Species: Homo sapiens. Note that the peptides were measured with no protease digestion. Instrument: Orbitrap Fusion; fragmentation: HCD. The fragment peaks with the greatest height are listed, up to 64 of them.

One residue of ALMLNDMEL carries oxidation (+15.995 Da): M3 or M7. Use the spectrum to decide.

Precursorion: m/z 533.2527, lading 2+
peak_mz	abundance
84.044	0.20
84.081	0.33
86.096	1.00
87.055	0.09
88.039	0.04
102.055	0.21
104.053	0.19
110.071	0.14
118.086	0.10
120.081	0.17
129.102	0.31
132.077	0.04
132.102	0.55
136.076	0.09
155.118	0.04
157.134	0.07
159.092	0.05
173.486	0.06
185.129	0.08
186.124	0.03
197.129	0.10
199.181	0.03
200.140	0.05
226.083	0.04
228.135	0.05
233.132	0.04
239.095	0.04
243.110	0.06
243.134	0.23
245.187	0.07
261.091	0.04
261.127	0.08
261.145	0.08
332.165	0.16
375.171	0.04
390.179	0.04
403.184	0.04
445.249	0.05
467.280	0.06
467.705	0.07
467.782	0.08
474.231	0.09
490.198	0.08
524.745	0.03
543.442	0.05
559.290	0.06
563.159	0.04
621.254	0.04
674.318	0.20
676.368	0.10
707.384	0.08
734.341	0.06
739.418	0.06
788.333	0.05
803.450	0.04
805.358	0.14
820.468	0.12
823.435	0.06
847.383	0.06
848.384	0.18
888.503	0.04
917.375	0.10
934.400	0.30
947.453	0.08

The site is M3: ALM[+15.9949]LNDMEL. b3 at 332.165, b5 at 559.290 and b6 at 674.318 can be explained by M3 but not by M7.

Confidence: 99%
Marked peaks: y1 132.102, y2 261.145, y5 621.254, y6 734.341, b2 185.129, b3 332.165, b4 445.249, b5 559.290, b6 674.318, b7 805.358, b8 934.400, y2-18 243.134, b7-17 788.333, b8-17 917.375, a2 157.134, int(LN-28) 200.140, int(LN) 228.135, int(LM[+15.9949]-28) 233.132, int(ME) 261.091, int(LM[+15.9949]) 261.127, int(M[+15.9949]LN) 375.171, int(M[+15.9949]LND) 490.198, imm E-18 84.044, imm L/I 86.096, imm N 87.055, imm D 88.039, imm E 102.055, imm M 104.053